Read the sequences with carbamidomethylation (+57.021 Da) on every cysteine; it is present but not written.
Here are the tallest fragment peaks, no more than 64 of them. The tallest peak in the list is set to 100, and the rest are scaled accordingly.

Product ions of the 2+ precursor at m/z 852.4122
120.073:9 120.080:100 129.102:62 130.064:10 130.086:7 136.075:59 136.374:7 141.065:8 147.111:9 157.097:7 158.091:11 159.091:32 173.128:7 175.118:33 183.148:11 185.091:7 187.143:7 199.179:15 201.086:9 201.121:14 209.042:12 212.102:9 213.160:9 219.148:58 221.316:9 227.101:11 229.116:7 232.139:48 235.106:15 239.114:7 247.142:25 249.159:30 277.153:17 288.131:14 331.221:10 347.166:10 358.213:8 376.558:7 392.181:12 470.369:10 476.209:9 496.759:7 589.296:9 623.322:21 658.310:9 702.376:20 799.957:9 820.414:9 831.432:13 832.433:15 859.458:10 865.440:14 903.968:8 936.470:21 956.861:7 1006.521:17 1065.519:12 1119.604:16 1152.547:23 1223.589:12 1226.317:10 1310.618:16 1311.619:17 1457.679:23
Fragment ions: immonium F 120.080 | immonium Y 136.075 | y1-NH3 158.091 | y1 175.118 | EA internal 201.086 | a2 219.148 | y2 232.139 | FS internal 235.106 | b2 247.142 | YL-CO internal 249.159 | YL internal 277.153 | y3 347.166 | y4 476.209 | y5 589.296 | y6 702.376 | y7 865.440 | y8 936.470 | y9 1065.519 | y10 1152.547 | y11 1223.589 | y12 1310.618 | y12 iso1 1311.619 | y13 1457.679
Possible sequences:
#1 FVFSASEAYLIEDGR | 99%
Modified residues: none
Molecular formula: C78H114N18O25
Theoretical neutral mass: 1702.8203 Da
Mass error: -6.1 ppm
Intensity explained: 55%
Protein: Putative peptidase (tldD, A0A0K2GAC9)
Protein positions: 415-429
Measured neutral mass: 1702.810 Da

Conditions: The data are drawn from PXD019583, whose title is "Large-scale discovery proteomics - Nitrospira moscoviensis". This sample is of Nitrospira moscoviensis origin. Sample conditions: run type: fraction series; strain: M-1; genome: NZ_CP011801.1; material: cells; medium: NOB mineral salts medium with nitrite; setting: membrane bioreactor, steady state; extract: soluble protein fraction, high pH reversed-phase fractionated; fraction: high pH fraction 6. The proteins were cleaved with trypsin. Mass spectrometer: Q Exactive.